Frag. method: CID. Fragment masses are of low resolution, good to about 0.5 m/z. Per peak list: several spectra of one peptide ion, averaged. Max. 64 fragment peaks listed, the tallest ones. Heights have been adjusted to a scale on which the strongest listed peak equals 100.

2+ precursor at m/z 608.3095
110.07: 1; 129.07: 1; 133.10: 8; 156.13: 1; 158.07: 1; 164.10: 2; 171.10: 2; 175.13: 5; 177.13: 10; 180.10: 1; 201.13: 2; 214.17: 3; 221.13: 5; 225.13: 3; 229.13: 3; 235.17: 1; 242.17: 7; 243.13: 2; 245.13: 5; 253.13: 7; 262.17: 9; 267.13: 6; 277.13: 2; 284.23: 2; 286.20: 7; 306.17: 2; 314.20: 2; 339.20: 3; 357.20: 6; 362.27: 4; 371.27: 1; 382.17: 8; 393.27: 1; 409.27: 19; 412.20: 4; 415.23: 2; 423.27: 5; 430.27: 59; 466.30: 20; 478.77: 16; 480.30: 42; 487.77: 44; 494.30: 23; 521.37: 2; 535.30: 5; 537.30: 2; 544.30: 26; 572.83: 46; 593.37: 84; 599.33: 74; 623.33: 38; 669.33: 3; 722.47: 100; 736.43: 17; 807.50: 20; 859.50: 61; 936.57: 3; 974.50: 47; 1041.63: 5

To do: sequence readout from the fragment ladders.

For the precursor at m/z 608.3095 in charge state 2+, the neutral mass is 1214.604 Da.

y series from the C-terminal end, starting value H2O + H+ (19.018):
y1 175.13: +156.11 = R
y2 262.17: +87.04 = S
y3 409.27: +147.10 = F
y4 480.30: +71.03 = A
y5 593.37: +113.07 = L/I
y6 722.47: +129.10 = E
y7 859.50: +137.03 = H
y8 974.50: +115.00 = D
Last y ion to whole peptide (MH+): 241.11 = maybe K/Q + L/I; order not shown

b series, read from the N-terminus, starting from a proton (1.007):
b 129.07: +128.06 = maybe K/Q, or A + G; order not shown
b 242.17: +113.10 = L/I
b 357.20: +115.03 = D
b 494.30: +137.10 = H
b 623.33: +129.03 = E
b 736.43: +113.10 = L/I
b 807.50: +71.07 = A
b 1041.63: +234.13 = a gap (residues unknown)
Spacing between the final b ion and MH+ minus water: 155.97 = R

Partial sequence: {128.06}LDHELAFSR. L = Leu or Ile.

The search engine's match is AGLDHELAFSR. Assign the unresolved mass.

AG weighs 128.059, for the gap of 128.06.
The whole peptide comes to 1214.604 Da, against 1214.604 measured.

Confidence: 0.99
Fragment ions: 110.07 immonium H, 129.07 b2, 175.13 y1, 214.17 a3, 225.13 b3-NH3, 242.17 b3, 245.13 y2-NH3, 262.17 y2, 339.20 b4-H2O, 357.20 b4, 409.27 y3, 430.27 y7 2+, 466.30 a5, 478.77 y8-H2O 2+, 480.30 y4, 487.77 y8 2+, 494.30 b5, 535.30 y9-H2O 2+, 544.30 y9 2+, 572.83 y10 2+, 593.37 y5, 599.33 p-H2O 2+, 623.33 b6, 722.47 y6, 736.43 b7, 807.50 b8, 859.50 y7, 936.57 b9-H2O, 974.50 y8, 1041.63 b10